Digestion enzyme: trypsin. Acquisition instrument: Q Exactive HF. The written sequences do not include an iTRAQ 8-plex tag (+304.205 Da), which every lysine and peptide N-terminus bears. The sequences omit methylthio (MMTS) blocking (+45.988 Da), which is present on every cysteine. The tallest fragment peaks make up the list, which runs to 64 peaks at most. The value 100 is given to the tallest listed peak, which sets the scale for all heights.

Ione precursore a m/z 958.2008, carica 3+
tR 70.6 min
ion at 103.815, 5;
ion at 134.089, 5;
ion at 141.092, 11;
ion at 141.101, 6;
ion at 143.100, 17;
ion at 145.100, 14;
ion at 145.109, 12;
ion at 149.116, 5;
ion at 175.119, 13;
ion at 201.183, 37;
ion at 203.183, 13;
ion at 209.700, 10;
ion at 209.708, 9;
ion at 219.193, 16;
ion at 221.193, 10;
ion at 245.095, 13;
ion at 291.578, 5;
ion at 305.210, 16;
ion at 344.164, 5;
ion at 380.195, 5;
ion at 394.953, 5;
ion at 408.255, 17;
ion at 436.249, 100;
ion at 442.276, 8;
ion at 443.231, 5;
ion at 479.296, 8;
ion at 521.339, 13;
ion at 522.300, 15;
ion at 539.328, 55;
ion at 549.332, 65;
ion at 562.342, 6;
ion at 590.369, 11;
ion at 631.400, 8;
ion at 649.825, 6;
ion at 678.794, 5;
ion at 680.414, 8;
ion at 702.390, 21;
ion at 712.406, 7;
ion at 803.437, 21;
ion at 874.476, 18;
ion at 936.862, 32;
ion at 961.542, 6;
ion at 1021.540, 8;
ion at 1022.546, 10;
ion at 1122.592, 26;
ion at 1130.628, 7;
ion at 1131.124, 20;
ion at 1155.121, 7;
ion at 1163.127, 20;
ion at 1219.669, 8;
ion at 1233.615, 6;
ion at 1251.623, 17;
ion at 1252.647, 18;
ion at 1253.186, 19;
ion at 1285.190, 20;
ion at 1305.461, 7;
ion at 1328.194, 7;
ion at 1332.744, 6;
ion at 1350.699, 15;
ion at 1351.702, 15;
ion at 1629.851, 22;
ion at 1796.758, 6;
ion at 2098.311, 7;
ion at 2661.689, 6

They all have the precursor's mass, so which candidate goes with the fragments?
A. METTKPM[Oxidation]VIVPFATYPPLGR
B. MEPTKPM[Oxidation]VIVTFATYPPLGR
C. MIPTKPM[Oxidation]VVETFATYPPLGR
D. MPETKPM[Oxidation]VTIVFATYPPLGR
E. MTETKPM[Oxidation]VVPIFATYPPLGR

C - MIPTKPM[Oxidation]VVETFATYPPLGR.

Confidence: 99%
Peak assignments: {"175.119": "y1", "245.095": "internal-PM[Oxidation]", "305.210": "tag ion", "344.164": "internal-PM[Oxidation]V", "408.255": "a1", "436.249": "b1", "442.276": "y4", "443.231": "internal-PM[Oxidation]VV", "521.339": "a2", "522.300": "y5-NH3", "539.328": "y5", "549.332": "b2", "590.369": "b5++", "702.390": "y6", "712.406": "b7++", "803.437": "y7", "874.476": "y8", "936.862": "prec-CH4SO+++", "1021.540": "y9", "1022.546": "y9 isotope", "1122.592": "y10", "1233.615": "y11-H2O", "1251.623": "y11", "1350.699": "y12", "1351.702": "y12 isotope", "1629.851": "y15-CH4SO"}